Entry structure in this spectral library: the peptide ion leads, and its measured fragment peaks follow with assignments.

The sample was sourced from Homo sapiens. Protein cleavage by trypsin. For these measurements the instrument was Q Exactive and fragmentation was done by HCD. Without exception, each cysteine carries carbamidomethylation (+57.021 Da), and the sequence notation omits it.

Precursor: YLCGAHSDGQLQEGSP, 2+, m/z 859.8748
129.102 23
133.042 14 imm(C(cam))
136.075 43 imm(Y)
138.054 16
169.132 23
175.118 19
185.091 22 y_2-H2O
185.128 13
187.070 20
197.128 13
203.102 21 y_2
214.154 12
234.144 15
241.082 16
242.149 18
249.159 53 a_2
256.092 25
258.107 15
266.124 12 int GAH
277.154 27 b_2
299.170 13 int GQL
315.131 13 int QEG
331.198 62
366.140 14
368.228 18
384.150 13
432.244 12
463.689 16
527.725 12
541.275 15
545.226 13 b_10²⁺
560.304 16
572.760 13
634.339 14
657.866 25
671.349 15
702.291 25 b_6
759.469 21
763.376 18
766.349 17
813.295 29
838.432 14
862.454 17
898.365 16
904.353 19 b_8
919.475 49
926.381 17
961.380 19 b_9
978.413 15
990.505 63
1054.426 16
1089.435 100 b_10
1132.514 22
1133.534 19
1144.562 28
1161.607 19
1184.507 15 b_11-H2O
1190.687 13
1202.524 73 b_11
1243.603 12
1314.730 15
1330.596 30 b_12
1331.578 14
1340.690 16
Probability correct: 99%